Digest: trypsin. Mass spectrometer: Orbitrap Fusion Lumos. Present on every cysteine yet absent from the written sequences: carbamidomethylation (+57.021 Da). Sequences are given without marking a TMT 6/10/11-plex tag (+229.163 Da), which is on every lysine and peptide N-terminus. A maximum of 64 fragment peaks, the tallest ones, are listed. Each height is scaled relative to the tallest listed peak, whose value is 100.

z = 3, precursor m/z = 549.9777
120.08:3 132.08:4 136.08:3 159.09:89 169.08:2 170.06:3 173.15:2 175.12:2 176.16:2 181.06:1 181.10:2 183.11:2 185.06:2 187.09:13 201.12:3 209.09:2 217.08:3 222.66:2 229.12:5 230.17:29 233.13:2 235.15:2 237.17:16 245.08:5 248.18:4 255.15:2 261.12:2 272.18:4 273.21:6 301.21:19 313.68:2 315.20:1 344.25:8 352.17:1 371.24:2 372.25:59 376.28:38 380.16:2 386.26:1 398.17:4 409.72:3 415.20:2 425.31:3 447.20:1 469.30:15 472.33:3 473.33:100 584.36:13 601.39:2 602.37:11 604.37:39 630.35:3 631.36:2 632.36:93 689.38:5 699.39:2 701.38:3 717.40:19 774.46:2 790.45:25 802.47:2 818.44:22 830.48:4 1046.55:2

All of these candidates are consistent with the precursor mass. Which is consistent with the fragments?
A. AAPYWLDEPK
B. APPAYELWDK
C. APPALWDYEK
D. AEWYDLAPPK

AAPYWLDEPK, listed as A. Matches among the b and y ions: 12 for A, 2 for B, 2 for C and 4 for D.

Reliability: confident, 99%
Explained peaks:
y1 +K: 376.28
y2 +P: 473.33
y2^2+: 237.17
y3 +E: 602.37
y4 +D: 717.40
y5 +L: 830.48
b1 +A: 301.21
b2 +A: 372.25
b3 +P: 469.30
b4 +Y: 632.36
b5 +W: 818.44
b7 +LD: 1046.55
y3-H2O: 584.36
y4-H2O: 699.39
a1: 273.21
a2: 344.25
a4: 604.37
a5: 790.45
LD-CO internal: 201.12
DE-CO internal: 217.08
LD internal: 229.12
PY-CO internal: 233.13
DE internal: 245.08
PY internal: 261.12
WLD internal: 415.20
PYW internal: 447.20
Y immonium: 136.08
W immonium: 159.09
tag ion: 230.17